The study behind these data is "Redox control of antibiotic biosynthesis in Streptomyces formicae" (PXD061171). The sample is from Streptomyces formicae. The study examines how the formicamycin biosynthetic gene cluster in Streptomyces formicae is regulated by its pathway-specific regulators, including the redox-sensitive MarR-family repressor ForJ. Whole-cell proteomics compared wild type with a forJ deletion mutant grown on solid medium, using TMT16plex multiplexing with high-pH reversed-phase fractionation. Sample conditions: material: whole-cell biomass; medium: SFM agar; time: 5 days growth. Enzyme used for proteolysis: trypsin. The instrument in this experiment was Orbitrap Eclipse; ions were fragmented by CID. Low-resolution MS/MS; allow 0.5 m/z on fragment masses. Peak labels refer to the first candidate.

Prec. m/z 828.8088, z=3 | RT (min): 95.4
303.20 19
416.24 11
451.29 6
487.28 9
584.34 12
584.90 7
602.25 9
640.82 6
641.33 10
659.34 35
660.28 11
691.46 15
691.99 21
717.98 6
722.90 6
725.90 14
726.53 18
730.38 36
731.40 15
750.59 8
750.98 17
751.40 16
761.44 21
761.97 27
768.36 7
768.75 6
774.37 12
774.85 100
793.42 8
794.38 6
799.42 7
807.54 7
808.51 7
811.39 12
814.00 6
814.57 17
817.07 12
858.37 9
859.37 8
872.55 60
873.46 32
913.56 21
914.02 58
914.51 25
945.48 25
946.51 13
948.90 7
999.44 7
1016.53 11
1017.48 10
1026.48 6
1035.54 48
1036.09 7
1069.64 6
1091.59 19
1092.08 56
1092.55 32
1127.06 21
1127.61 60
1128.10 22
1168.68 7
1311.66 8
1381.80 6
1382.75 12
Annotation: b(7) = 872.55, b(22)^2 = 1127.61, b(17)^2 = 914.02, b(21)^2 = 1092.08, b(20)^2 = 1035.54, y(8) = 730.38, y(7) = 659.34, b(7) iso1 = 873.46, y(10) = 945.48, b(14)-H2O^2 = 761.44, y(3) = 303.20, y(8) iso1 = 731.40, b(12)^2 = 691.46, b(13)-H2O^2 = 725.90, y(10) iso1 = 946.51, y(6)-H2O or b(10)^2 = 584.34, y(11) = 1016.53, y(4) = 416.24, y(7) iso1 = 660.28, y(7)-H2O = 641.33, y(5) = 487.28, y(9) = 858.37, y(6) = 602.25, b(12) = 1381.80, b(15)^2 = 814.00
ID: [TMTpro]-IAAAAGIPVVLTSASQAGDALAGR, 90%
Mass error: +0.5 ppm; Species: Streptomyces formicae; Observed mass: 2483.405 Da; Order taken from the database: I1-I7, P8-T12, G23-R24